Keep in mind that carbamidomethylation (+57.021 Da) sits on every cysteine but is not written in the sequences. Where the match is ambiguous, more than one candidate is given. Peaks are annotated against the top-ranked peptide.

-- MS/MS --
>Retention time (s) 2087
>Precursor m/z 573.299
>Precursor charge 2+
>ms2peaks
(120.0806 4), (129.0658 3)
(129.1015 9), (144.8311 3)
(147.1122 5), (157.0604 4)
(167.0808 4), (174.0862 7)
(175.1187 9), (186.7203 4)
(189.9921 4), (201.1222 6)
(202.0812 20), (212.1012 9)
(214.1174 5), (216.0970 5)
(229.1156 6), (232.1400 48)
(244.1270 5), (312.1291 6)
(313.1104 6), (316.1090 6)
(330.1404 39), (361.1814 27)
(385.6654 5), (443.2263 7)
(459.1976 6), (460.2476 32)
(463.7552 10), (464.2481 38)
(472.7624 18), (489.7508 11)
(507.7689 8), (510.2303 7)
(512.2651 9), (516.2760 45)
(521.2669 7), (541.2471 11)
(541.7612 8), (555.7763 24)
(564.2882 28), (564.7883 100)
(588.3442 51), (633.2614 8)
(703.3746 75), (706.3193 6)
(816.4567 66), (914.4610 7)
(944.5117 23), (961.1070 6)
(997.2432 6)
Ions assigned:
m/z 174.0862: a2
m/z 175.1187: y1
m/z 201.1222: int LD-CO
m/z 202.0812: b2
m/z 216.0970: int SQ
m/z 229.1156: int LD
m/z 232.1400: y2
m/z 244.1270: int DK
m/z 312.1291: b3-H2O
m/z 313.1104: b3-NH3
m/z 330.1404: b3
m/z 361.1814: y3
m/z 443.2263: b4
m/z 460.2476: y4
m/z 463.7552: y8-H2O^2
m/z 464.2481: y8-NH3^2
m/z 472.7624: y8^2
m/z 507.7689: y9-NH3^2
m/z 516.2760: y9^2
m/z 564.2882: parent-H2O^2
m/z 564.7883: parent-NH3^2
m/z 588.3442: y5
m/z 703.3746: y6
m/z 816.4567: y7
m/z 914.4610: b8
m/z 944.5117: y8
Call: NSQLDKVEGR - firm
Mods: none | Formula: C46H80N16O18 | Theoretical neutral mass: 1144.5836 Da | Intensity explained: 80% | Protein: Acyl-coenzyme A thioesterase THEM4 (THEM4, Q5T1C6) | Residues: 197-206 | Taxon: Homo sapiens | Order taken from the database: none

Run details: Sample origin: Homo sapiens. Ions fragmented via HCD.